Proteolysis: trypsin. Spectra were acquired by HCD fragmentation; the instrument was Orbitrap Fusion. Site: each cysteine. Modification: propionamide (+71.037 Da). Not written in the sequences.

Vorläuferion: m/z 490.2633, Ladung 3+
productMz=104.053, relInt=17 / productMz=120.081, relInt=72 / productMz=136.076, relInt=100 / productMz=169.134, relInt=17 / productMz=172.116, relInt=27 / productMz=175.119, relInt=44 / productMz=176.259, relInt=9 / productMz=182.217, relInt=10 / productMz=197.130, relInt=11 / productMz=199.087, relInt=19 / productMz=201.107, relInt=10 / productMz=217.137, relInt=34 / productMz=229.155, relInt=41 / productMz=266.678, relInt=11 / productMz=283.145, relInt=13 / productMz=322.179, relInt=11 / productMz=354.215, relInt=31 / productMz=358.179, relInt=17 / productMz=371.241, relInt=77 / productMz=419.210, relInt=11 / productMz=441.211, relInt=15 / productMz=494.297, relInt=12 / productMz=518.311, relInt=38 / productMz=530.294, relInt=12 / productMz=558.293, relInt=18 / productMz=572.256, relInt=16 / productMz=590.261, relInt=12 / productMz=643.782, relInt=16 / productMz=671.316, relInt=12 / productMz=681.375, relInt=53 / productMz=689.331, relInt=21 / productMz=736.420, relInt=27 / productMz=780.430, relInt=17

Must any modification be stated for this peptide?
The answer is no.

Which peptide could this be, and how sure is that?
MPPYTVVYFPVR
Reliability: confident, 99%
Not ruled out: none

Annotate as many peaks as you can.
104.053 -> imm(M) | 120.081 -> imm(F) | 136.076 -> imm(Y) | 169.134 -> internal PV-CO | 175.119 -> y1 | 197.130 -> internal PV | 201.107 -> a2 | 354.215 -> y3-NH3 | 358.179 -> internal PPY | 371.241 -> y3 | 518.311 -> y4 | 558.293 -> internal PPYTV | 572.256 -> b5-H2O | 590.261 -> b5 | 671.316 -> b6-H2O | 681.375 -> y5 | 689.331 -> b6 | 780.430 -> y6